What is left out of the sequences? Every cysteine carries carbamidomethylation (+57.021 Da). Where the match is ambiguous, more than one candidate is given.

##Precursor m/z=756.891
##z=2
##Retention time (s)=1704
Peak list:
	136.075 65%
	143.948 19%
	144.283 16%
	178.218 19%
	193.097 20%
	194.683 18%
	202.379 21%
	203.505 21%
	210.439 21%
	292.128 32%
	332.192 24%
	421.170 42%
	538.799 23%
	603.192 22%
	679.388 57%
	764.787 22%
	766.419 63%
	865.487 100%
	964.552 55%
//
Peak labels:
y3 332.192
y6 679.388
y7 766.419
y8 865.487
y9 964.552
b3 292.128
b4 421.170
immonium Y 136.075
Match: AGYEQVVSPHIGQK [99%]
Molecular formula: C67H105N19O21 | Theoretical neutral mass: 1511.7732 Da | Explained intensity: 66% | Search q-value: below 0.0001 | Taxon: Flavobacterium johnsoniae | Neutral mass: 1511.767 Da | Order taken from the database: A1-Y3, P9-I11, G12-K14

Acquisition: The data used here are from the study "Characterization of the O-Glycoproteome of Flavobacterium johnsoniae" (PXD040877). Sample source (organism): Flavobacterium johnsoniae UW101. Recorded for this sample: strain: UW101; extract: SDS-PAGE gel bands, trypsin digest. The peptides result from digestion with trypsin. What were the spectra measured on? Orbitrap Fusion Lumos.